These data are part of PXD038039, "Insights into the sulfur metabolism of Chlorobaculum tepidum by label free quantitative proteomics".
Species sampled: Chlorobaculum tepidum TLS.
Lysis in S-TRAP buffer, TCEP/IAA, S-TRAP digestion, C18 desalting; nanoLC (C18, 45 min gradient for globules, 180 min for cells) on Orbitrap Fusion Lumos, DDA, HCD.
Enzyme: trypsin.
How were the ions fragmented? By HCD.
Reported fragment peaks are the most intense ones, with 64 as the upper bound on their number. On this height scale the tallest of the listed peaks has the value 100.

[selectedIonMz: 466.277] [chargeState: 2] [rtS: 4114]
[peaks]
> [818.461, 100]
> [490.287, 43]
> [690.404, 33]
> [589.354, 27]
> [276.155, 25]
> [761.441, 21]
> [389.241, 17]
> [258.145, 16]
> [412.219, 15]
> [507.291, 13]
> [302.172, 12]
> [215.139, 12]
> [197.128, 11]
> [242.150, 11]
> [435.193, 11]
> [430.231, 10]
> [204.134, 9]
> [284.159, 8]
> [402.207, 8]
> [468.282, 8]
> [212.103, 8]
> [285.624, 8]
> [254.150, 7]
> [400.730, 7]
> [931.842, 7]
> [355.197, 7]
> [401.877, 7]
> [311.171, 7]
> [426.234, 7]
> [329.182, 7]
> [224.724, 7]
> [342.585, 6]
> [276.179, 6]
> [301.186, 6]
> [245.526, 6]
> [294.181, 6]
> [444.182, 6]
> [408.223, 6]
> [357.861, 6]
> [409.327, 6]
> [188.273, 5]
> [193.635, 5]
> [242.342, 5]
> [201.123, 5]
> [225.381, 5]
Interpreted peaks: 276.155 y2 +EK | 389.241 y3 +I | 490.287 y4 +T | 589.354 y5 +V | 690.404 y6 +T | 761.441 y7 +A | 818.461 y8 +G | 242.150 b3 +LGA | 258.145 y2-H2O | 400.730 y8-H2O++ | 197.128 internal TI-H2O | 201.123 internal TV | 215.139 internal TI | 284.159 internal TVT-H2O | 302.172 internal TVT | 329.182 internal GATV
Rank 1: LGATVTIEK
Match probability: 0.99
Mods: none | Molecular formula: C41H74N10O14 | Calculated monoisotopic mass: 930.5386 Da | Cleavages seen: 7 of 8 | Residues the ladder does not order: E8-K9